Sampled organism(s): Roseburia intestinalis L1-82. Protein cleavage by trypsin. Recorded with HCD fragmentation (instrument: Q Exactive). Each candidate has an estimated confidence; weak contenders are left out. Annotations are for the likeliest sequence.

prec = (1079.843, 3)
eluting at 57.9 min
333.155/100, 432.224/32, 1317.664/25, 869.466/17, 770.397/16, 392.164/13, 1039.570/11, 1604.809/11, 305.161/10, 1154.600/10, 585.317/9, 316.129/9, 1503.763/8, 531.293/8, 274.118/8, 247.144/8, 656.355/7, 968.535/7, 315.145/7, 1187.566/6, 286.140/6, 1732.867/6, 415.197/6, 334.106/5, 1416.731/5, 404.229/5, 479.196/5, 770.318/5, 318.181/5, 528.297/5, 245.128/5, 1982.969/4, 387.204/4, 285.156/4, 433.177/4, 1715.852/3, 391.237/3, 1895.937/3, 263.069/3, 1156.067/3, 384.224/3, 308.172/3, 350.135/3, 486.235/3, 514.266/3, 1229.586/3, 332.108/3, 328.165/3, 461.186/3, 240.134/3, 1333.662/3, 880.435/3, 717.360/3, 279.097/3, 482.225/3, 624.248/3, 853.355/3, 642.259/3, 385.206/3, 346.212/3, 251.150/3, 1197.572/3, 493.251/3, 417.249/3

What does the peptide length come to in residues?
29 residues long.

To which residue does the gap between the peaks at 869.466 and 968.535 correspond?
The separation is 99.069, consistent with valine (V) at residue mass 99.068.

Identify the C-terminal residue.
K, that is, lysine.

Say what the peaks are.
mz,ion
391.237,y(3)
528.297,y(4)
585.317,y(5)
656.355,y(6)
770.397,y(7)
869.466,y(8)
968.535,y(9)
1039.570,y(10)
1154.600,y(11)
1317.664,y(12)
1416.731,y(13)
1503.763,y(14)
1604.809,y(15)
1732.867,y(16)
1895.937,y(17)
1982.969,y(18)
1187.566,y(21)++
333.155,b(3)
432.224,b(4)
531.293,b(5)
717.360,b(7)
1715.852,y(16)-NH3
315.145,b(3)-H2O
316.129,b(3)-NH3
415.197,b(4)-NH3
514.266,b(5)-NH3
305.161,a(3)
404.229,a(4)
245.128,int. PF
247.144,int. FV
251.150,int. HL
263.069,int. DM[Oxidation]
279.097,int. YD
285.156,int. VNA
286.140,int. VAD
308.172,int. GHL
318.181,int. AFV
334.106,int. ADM[Oxidation]
346.212,int. FVV
350.135,int. YDA
384.224,int. AVVN
385.206,int. VVAD
392.164,int. M[Oxidation]PF
417.249,int. AFVV
433.177,int. VADM[Oxidation]
479.196,int. PFM[Oxidation]S
642.259,int. PFM[Oxidation]SY
770.318,int. PFM[Oxidation]SYQ

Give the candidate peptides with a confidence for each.
1. NAFVVADM[Oxidation]PFM[Oxidation]SYQTSVYDAVVNAGHLMK (confidence 99%)

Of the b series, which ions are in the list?
b3, b4, b5 and b7.

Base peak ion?
The ion at m/z 333.155 is b(3), corresponding to the first 3 residues (NAF), charge 1+.